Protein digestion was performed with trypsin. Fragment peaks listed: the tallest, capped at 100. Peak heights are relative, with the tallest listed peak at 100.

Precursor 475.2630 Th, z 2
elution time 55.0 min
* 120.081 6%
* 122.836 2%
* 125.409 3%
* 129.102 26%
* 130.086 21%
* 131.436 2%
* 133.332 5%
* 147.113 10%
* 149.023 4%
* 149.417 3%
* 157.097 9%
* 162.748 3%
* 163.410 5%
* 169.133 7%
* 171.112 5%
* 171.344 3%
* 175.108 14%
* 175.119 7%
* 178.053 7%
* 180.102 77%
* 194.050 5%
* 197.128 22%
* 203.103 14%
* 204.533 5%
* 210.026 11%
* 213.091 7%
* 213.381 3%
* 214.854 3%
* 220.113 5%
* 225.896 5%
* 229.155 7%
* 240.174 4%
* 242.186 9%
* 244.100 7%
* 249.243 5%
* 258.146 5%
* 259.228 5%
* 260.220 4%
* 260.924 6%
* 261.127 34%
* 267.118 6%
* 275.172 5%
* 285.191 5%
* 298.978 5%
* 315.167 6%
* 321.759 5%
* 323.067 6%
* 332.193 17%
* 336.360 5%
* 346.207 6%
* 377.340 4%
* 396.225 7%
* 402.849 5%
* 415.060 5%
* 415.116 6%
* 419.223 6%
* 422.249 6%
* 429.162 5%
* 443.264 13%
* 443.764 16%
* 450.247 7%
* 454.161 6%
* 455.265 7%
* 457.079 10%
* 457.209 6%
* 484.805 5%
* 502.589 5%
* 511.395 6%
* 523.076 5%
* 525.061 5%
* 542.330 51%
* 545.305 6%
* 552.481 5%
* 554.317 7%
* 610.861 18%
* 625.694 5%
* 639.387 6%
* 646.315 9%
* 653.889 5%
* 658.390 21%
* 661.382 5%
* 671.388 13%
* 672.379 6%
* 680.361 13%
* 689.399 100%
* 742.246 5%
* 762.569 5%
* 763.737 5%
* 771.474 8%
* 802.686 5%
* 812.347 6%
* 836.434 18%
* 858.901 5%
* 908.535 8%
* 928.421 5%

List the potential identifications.
LM(ox)FPLGQK (secure)

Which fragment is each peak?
{"immonium F": 120.081, "y1-H2O": 129.102, "y1-NH3": 130.086, "y1": 147.113, "b2-CH4SO": 197.128, "y2-NH3": 258.146, "b2": 261.127, "y2": 275.172, "y3-NH3": 315.167, "y3": 332.193, "int. PLGQ": 396.225, "prec-CH4SO 2+": 443.264, "y5": 542.330, "y6": 689.399, "y7": 836.434}